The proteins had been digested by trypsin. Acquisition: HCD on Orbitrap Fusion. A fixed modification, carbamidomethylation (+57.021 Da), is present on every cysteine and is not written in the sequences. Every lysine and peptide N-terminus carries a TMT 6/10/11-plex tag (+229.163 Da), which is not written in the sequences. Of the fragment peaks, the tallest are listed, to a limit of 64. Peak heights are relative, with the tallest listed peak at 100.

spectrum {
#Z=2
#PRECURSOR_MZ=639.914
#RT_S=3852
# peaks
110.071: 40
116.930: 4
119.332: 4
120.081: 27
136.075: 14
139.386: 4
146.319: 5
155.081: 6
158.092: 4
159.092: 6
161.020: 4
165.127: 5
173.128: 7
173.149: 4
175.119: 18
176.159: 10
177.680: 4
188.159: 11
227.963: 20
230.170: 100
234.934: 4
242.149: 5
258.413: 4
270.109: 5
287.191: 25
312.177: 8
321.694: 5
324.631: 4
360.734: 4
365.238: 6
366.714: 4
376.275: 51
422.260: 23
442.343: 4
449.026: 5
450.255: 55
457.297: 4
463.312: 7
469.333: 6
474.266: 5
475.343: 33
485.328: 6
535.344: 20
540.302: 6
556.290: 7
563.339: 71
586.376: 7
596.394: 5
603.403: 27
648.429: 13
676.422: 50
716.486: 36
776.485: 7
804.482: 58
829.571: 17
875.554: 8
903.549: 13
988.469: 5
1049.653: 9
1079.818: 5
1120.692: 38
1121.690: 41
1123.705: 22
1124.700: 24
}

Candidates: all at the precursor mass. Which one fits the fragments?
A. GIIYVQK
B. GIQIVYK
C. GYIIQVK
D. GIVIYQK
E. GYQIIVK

Select C (GYIIQVK). Matched ions (b and y): 5 for A, 3 for B, 11 for C, 3 for D and 7 for E.

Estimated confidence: high, 99%
Fragment assignments:
- immonium Y, 136.08
- whole tag, 230.17
- int IQ, 242.15
- b1, 287.19
- y1, 376.28
- a2, 422.26
- b2, 450.26
- y2, 475.34
- a3, 535.34
- b3, 563.34
- y3-17, 586.38
- y3, 603.40
- a4, 648.43
- b4, 676.42
- y4, 716.49
- a5, 776.49
- b5, 804.48
- y5, 829.57
- a6, 875.55
- b6, 903.55